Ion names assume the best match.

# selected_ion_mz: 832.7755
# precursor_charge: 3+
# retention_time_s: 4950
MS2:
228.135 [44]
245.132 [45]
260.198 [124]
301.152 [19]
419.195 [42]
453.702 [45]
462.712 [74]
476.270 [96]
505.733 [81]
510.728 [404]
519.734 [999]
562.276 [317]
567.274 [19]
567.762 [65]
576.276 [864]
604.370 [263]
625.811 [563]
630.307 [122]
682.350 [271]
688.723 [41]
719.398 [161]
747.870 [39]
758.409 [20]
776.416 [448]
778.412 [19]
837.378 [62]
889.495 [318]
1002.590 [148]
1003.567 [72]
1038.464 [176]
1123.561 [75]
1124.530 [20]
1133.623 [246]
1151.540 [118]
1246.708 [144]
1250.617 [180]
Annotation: 260.198: y2 +LK; 476.270: y4 +TD; 604.370: y5 +K; 719.398: y6 +N[Deamidated]; 776.416: y7 +G; 889.495: y8 +I; 1002.590: y9 +L; 1133.623: y10 +M; 1246.708: y11 +I; 837.378: b7; 419.195: b7^2; 462.712: b8^2 +S; 1038.464: b9 +N; 519.734: b9^2; 1151.540: b10 +I; 576.276: b10^2; 1250.617: b11 +V; 625.811: b11^2; 682.350: b12^2 +I; 747.870: b13^2 +M; 758.409: y7-H2O; 453.702: b8-H2O^2; 510.728: b9-H2O^2; 567.274: b10-H2O^2; 567.762: b10-NH3^2; 228.135: internal NI; 245.132: internal IM; 301.152: internal GN[Deamidated]K
Top hit: ELRDHADSNIVIMLIGN[Deamidated]KTDLK (prob. 95%)
Formula: C107H182N30O36S; Theoretical neutral mass: 2495.3054 Da; Explained intensity: 89%; Bonds covered: 13 of 21; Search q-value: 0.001; Neutral mass: 2495.305 Da

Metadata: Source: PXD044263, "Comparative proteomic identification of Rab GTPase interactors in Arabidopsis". The specimen is from Arabidopsis thaliana. Recorded for this sample: strain: Col-0; material: roots; treatment: naphthyl acetic acid; dose: 5 µM; time: 3 days after treatment (17 days growth); medium: 0.3x Murashige and Skoog, 1% sucrose, liquid; extract: anti-GFP co-immunoprecipitation of crosslinked microsomes. Protease used: trypsin. What were the spectra measured on? Q Exactive.